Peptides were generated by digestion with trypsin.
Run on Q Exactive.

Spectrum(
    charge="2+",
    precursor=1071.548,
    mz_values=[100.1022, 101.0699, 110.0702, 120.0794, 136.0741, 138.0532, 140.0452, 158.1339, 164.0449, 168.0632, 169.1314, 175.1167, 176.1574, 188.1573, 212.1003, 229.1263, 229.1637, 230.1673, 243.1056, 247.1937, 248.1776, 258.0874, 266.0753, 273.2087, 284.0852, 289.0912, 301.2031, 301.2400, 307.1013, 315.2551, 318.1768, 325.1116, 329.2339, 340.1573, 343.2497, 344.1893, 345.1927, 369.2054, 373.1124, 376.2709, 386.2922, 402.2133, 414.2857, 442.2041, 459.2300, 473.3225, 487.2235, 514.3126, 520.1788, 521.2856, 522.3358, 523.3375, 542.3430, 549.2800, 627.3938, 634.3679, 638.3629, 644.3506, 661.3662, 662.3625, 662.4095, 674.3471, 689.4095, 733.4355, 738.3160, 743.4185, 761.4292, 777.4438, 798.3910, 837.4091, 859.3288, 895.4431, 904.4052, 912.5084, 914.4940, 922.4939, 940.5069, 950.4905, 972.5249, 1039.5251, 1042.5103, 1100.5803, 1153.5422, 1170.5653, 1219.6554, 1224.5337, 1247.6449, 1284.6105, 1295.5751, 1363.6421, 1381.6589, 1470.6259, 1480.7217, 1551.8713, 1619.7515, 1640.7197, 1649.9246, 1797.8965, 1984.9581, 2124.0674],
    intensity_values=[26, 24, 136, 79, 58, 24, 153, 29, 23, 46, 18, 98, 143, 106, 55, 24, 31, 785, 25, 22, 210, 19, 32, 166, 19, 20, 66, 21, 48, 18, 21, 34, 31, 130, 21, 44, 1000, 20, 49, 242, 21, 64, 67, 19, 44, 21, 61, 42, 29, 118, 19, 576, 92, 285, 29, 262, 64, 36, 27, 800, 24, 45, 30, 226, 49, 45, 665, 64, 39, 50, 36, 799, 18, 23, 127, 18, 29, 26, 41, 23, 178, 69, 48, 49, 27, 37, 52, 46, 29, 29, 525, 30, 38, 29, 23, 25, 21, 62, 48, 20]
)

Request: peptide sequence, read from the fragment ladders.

The precursor appears at m/z 1071.548 with charge 2+; its neutral mass is 2141.081 Da.

For the y series, read from the C-terminus and start from water plus a proton (19.018):
y1 376.2709: +357.2531 = K(+229.16)
y2 523.3375: +147.0666 = F
y3 638.3629: +115.0254 = D
y4 798.3910: +160.0281 = C(+57.02)
y5 895.4431: +97.0521 = P
y6 1042.5103: +147.0672 = F
y7 1170.5653: +128.0550 = Q
y8 1284.6105: +114.0452 = N
y9 1381.6589: +97.0484 = P
y10 1480.7217: +99.0628 = V
y 1797.8965: +317.1748 = a stretch that the mass alone does not identify
Final y -> MH+: 344.19 = perhaps D, after taking off the terminal +229.16

b series, read from the N-terminus, beginning at a proton (1.007):
b1 345.1927: +344.1854 = perhaps D, after taking off the terminal +229.16
b2 402.2133: +57.0206 = G
b3 549.2800: +147.0667 = F
b4 662.3625: +113.0825 = L/I
b5 761.4292: +99.0667 = V
b7 972.5249: +211.0957 = possibly N + P
b8 1100.5803: +128.0554 = Q
b9 1247.6449: +147.0646 = F
b 1619.7515: +372.1066 = a stretch that the mass alone does not identify
From the final b ion to the full peptide (MH+, water subtracted): 504.33 = possibly F + K(+229.16)

Putting the steps together: <344.1854>GFLVPNQFPC[+57.0215]DFK[+229.1629]. This is not a full sequence. Each L may be isoleucine.

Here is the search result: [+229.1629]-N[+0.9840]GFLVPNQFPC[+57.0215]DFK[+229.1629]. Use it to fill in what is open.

- [+229.1629]-N[+0.9840]: calculated 344.190, observed 344.1854
Peptide mass: 2141.102 Da (calculated).

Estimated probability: 0.99
Fragment ions: 101.0699: imm(Q); 120.0794: imm(F); 212.1003: internal PN; 230.1673: tag ion; 243.1056: internal NQ; 258.0874: internal PC[+57.0215]; 318.1768: internal GFL; 340.1573: internal PNQ; 345.1927: b1; 373.1124: internal PC[+57.0215]D; 376.2709: y1; 402.2133: b2; 487.2235: internal PNQF; 520.1788: internal FPC[+57.0215]D; 521.2856: a3; 523.3375: y2; 549.2800: b3; 634.3679: a4; 638.3629: y3; 644.3506: b4-H2O; 662.3625: b4; 733.4355: a5; 743.4185: b5-H2O; 761.4292: b5; 798.3910: y4; 895.4431: y5; 972.5249: b7; 1042.5103: y6; 1100.5803: b8; 1153.5422: y7-NH3; 1170.5653: y7; 1219.6554: a9; 1247.6449: b9; 1284.6105: y8; 1363.6421: y9-H2O; 1381.6589: y9; 1480.7217: y10; 1619.7515: b12; 1797.8965: y13